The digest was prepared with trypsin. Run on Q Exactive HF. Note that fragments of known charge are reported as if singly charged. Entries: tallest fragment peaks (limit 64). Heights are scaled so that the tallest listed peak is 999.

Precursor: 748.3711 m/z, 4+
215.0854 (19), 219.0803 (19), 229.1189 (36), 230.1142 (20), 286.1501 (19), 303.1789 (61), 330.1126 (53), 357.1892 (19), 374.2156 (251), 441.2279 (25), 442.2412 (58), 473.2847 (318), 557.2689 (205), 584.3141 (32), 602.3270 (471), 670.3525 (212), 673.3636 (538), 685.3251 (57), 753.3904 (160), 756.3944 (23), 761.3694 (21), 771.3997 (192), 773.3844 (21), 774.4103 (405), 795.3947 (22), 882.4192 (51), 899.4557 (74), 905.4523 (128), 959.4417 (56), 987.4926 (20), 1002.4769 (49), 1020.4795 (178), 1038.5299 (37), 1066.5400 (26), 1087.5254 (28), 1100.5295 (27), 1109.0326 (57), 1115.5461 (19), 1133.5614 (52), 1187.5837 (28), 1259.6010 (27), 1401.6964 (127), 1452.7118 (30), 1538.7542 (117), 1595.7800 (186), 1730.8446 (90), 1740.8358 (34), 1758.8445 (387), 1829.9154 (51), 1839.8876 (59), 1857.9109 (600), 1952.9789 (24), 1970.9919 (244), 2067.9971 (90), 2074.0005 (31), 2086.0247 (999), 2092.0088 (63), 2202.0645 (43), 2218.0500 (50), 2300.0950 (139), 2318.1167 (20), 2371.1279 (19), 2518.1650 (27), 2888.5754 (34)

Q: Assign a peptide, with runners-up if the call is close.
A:
* RAVDDLTQSTNSIHGYVLDMTAEVAQR (confidence 99%)

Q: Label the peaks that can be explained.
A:
  229.1189 internal-DL
  230.1142 internal-TQ
  286.1501 y2-NH3
  303.1789 y2
  357.1892 y3-NH3
  374.2156 y3
  441.2279 b8-H2O^2
  442.2412 b4
  473.2847 y4
  557.2689 b5
  584.3141 y5-H2O
  602.3270 y5
  670.3525 b6
  673.3636 y6
  753.3904 b7-H2O
  756.3944 y7-H2O
  761.3694 b14-NH3^2
  771.3997 b7
  774.4103 y7
  795.3947 y14^2
  899.4557 b8
  905.4523 y8
  1002.4769 y9-H2O
  1020.4795 y9
  1100.5295 b20-NH3^2
  1109.0326 b20^2
  1115.5461 y10-H2O
  1133.5614 y10
  1259.6010 b23^2
  1401.6964 b13
  1452.7118 y13
  1538.7542 b14
  1595.7800 b15
  1730.8446 a16
  1740.8358 b16-H2O
  1758.8445 b16
  1829.9154 a17
  1839.8876 b17-H2O
  1857.9109 b17
  1952.9789 b18-H2O
  1970.9919 b18
  2067.9971 b19-H2O
  2074.0005 y19-H2O
  2086.0247 b19
  2092.0088 y19
  2202.0645 y20-H2O
  2300.0950 b21-H2O
  2318.1167 b21
  2371.1279 b22-H2O

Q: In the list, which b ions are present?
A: b4, b5, b6, b7, b8, b13, b14, b15, b16, b17, b18, b19, b20, b21 and b23.

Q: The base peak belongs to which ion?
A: mz=2086.0247; ion=b19; description=the first 19 residues (RAVDDLTQSTNSIHGYVLD), charge 1+

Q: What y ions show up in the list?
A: y2, y3, y4, y5, y6, y7, y8, y9, y10, y13, y14 and y19.